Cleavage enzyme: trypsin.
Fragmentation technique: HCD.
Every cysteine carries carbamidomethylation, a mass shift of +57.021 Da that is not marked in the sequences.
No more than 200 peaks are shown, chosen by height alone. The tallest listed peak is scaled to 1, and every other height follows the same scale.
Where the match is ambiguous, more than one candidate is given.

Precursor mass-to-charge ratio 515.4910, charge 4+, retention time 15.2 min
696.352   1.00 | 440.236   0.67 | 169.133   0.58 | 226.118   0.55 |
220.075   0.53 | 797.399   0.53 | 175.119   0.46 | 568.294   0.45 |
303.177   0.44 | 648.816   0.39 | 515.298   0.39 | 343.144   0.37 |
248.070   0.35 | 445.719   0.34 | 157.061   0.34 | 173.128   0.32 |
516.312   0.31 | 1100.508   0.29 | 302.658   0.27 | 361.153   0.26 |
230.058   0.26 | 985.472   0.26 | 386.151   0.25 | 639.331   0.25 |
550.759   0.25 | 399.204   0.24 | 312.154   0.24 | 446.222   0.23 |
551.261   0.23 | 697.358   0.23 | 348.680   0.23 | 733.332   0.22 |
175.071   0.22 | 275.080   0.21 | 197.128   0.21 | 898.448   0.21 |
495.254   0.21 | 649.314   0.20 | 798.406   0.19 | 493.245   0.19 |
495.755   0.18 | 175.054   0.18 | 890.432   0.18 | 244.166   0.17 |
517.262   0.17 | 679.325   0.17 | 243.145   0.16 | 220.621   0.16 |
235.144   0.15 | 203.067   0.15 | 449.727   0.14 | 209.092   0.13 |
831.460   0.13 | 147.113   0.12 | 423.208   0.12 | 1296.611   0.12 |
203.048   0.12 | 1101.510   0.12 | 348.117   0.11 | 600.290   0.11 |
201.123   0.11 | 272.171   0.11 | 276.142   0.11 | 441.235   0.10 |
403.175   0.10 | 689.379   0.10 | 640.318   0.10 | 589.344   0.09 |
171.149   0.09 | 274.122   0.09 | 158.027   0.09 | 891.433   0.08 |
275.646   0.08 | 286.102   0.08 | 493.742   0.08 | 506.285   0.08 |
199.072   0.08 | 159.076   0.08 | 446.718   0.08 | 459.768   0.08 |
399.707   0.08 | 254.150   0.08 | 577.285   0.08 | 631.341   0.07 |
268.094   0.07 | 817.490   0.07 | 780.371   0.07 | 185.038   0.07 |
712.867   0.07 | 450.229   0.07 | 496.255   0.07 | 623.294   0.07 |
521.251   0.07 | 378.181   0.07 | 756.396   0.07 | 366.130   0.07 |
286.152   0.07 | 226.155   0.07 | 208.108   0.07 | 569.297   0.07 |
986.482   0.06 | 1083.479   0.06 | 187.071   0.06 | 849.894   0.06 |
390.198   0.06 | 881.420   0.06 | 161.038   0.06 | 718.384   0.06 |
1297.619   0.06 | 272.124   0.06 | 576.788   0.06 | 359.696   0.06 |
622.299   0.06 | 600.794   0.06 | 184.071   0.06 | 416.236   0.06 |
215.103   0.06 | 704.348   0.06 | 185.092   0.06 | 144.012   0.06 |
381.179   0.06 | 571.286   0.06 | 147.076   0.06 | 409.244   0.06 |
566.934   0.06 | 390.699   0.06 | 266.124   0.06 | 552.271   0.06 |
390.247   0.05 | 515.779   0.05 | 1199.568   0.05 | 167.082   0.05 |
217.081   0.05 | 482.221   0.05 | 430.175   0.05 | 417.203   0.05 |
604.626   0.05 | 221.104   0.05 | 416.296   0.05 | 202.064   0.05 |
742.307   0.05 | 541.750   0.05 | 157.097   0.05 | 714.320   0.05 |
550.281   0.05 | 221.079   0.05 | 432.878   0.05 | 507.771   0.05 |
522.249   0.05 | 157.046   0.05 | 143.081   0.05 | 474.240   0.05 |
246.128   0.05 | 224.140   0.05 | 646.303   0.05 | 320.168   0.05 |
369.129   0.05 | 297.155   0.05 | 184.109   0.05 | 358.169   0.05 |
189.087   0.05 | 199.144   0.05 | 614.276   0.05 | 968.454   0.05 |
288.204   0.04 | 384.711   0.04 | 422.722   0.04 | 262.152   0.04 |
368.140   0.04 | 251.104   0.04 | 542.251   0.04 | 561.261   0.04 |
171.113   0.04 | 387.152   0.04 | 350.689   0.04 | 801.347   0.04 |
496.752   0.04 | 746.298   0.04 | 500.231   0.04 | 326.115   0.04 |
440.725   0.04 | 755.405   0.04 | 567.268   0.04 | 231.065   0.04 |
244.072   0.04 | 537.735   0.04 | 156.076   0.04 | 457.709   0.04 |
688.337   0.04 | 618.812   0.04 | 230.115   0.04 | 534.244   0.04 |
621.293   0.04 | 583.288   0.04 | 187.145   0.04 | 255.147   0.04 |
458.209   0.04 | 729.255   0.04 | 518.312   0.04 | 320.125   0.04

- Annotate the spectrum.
  175.12 = y1; 303.18 = y2; 440.24 = y3; 220.62 = y3++; 568.29 = y4; 639.33 = y5; 320.17 = y5++; 696.35 = y6; 348.68 = y6++; 797.40 = y7; 399.20 = y7++; 898.45 = y8; 449.73 = y8++; 985.47 = y9; 493.25 = y9++; 1100.51 = y10; 550.76 = y10++; 1199.57 = y11; 600.29 = y11++; 648.82 = y12++; 432.88 = y12+++; 712.87 = y13++; 849.89 = y15++; 566.93 = y15+++; 604.63 = y16+++; 248.07 = b2; 361.15 = b3; 537.74 = b9++; 286.15 = y2-NH3; 423.21 = y3-NH3; 550.28 = y4-H2O; 622.30 = y5-NH3; 679.33 = y6-NH3; 780.37 = y7-NH3; 390.20 = y7-H2O++; 881.42 = y8-NH3; 440.73 = y8-H2O++; 968.45 = y9-NH3; 1083.48 = y10-NH3; 541.75 = y10-H2O++; 704.35 = y13-NH3++; 230.06 = b2-H2O; 343.14 = b3-H2O; 746.30 = b6-NH3; 801.35 = b15-H2O++; 220.08 = a2; 159.08 = int. TG; 169.13 = int. PV-CO; 173.13 = int. SL-CO; 175.07 = int. DS-CO; 189.09 = int. ST; 197.13 = int. PV; 201.12 = int. SL; 203.07 = int. DS; 215.10 = int. VD; 226.16 = int. KP; 230.12 = int. TGA; 243.15 = int. NK; 246.13 = int. LC-CO; 266.12 = int. QH; 274.12 = int. LC; 275.08 = int. CN; 312.15 = int. PVD; 358.17 = int. TGAQ; 403.18 = int. CNK; 500.23 = int. CNKP; 221.08 = a2 13C; 390.70 = y7-H2O++ 13C; 399.71 = y7++ 13C; 450.23 = y8++ 13C; 493.74 = y9++ 13C; 542.25 = y10-H2O++ 13C; 551.26 = y10++ 13C; 567.27 = y15+++ 13C; 569.30 = y4 13C; 600.79 = y11++ 13C; 649.31 = y12++ 13C; 697.36 = y6 13C; 798.41 = y7 13C; 986.48 = y9 13C; 1101.51 = y10 13C

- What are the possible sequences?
  CSLCNKPVDSTTGAQHQR, 0.99

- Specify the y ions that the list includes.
  y1, y2, y3, y4, y5, y6, y7, y8, y9, y10, y11, y12, y13, y15 and y16.

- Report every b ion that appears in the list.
  b2, b3 and b9.

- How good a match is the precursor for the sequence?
  Calculated m/z: 515.4916; error: -1.1 ppm.

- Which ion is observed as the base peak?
  Identity of m/z 696.352: y6 - the last 6 residues (GAQHQR), charge 1+.